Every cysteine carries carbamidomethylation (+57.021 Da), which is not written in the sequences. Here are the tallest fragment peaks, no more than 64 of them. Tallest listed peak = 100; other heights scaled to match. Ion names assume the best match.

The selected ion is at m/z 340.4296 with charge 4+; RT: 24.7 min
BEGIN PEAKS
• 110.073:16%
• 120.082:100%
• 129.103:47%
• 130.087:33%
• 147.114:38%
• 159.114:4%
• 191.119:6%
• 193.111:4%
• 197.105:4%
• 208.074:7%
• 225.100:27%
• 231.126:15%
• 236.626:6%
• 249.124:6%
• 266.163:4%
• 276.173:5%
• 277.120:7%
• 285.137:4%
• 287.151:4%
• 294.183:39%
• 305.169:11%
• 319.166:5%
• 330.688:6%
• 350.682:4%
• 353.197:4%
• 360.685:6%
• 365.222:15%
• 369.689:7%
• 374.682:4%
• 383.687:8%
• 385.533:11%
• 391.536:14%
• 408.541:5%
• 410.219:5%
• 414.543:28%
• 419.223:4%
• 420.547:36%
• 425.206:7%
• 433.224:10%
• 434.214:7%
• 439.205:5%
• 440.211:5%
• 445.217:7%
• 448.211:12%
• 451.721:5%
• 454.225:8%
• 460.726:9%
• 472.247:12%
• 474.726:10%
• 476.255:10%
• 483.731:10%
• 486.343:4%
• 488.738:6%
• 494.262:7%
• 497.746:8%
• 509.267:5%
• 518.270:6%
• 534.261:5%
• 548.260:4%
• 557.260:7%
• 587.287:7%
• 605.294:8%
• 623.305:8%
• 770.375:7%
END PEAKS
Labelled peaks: 147.114 y1 | 294.183 y2 | 365.222 y3 | 494.262 y4 | 623.305 y5 | 770.375 y6 | 454.225 y7^2+ | 518.270 y8^2+ | 391.536 y9^3+ | 420.547 y10^3+ | 433.224 b7^2+ | 497.746 b8^2+ | 129.103 y1-H2O | 130.087 y1-NH3 | 276.173 y2-H2O | 476.255 y4-H2O | 605.294 y5-H2O | 445.217 y7-H2O^2+ | 509.267 y8-H2O^2+ | 488.738 b8-H2O^2+ | 159.114 a2 | 197.105 internal SH-CO | 225.100 internal SH | 249.124 internal FE-CO | 266.163 internal HK | 277.120 internal FE | 285.137 internal HF | 353.197 internal SHK | 110.073 Imm-H | 120.082 Imm-F
Match: VSHKHFEEAFK (0.99)
Modifications: none; Formula: C63H91N17O17; Protein: Nuclear valosin-containing protein-like (NVL, O15381); Residues whose order the peaks leave open: none

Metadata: The sample was prepared from Homo sapiens. The proteins underwent trypsin digestion. Fragmentation | HCD.